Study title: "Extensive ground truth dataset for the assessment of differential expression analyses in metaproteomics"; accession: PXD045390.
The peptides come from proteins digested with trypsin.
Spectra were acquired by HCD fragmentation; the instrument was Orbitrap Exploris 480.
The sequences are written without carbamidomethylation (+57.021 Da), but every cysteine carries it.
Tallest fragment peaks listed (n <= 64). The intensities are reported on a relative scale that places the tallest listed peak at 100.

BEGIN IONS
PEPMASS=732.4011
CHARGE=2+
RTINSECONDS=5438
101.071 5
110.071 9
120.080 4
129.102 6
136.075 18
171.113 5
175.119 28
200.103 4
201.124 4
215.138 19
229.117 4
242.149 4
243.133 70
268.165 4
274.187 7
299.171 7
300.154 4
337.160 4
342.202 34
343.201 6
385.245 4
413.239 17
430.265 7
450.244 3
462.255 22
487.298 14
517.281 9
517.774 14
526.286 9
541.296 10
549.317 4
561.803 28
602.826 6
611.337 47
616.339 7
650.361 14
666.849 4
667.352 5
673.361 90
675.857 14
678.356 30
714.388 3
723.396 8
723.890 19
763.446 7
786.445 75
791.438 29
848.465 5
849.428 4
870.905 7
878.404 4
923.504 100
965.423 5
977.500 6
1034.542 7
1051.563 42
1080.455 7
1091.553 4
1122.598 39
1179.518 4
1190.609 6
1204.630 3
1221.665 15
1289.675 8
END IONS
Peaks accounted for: 175.119: y1, 274.187: y2, 487.298: y4, 616.339: y5, 673.361: y6, 786.445: y7, 923.504: y8, 462.255: y8++, 1051.563: y9, 526.286: y9++, 1122.598: y10, 561.803: y10++, 1221.665: y11, 611.337: y11++, 675.857: y12++, 243.133: b2, 342.202: b3, 413.239: b4, 541.296: b5, 678.356: b6, 791.438: b7, 848.465: b8, 977.500: b9, 1091.553: b10, 1190.609: b11, 1289.675: b12, 1034.542: y9-NH3, 517.281: y9-H2O++, 517.774: y9-NH3++, 1204.630: y11-NH3, 602.826: y11-NH3++, 666.849: y12-H2O++, 215.138: a2, 385.245: a4, 650.361: a6, 763.446: a7, 723.396: parent-H2O++, 723.890: parent-NH3++, 171.113: int VA, 200.103: int AQ, 201.124: int EV-CO, 229.117: int EV, 299.171: int VAQ, 300.154: int EVA, 337.160: int AQH, 450.244: int AQHL, 101.071: Q immonium, 110.071: H immonium, 667.352: y12-H2O++ 13C
Ranking:
1. LEVAQHLGENVVR, probability 99%
Mods: none
Molecular formula: C63H106N20O20
Monoisotopic mass: 1462.7892 Da
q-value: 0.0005
Precursor neutral mass: 1462.788 Da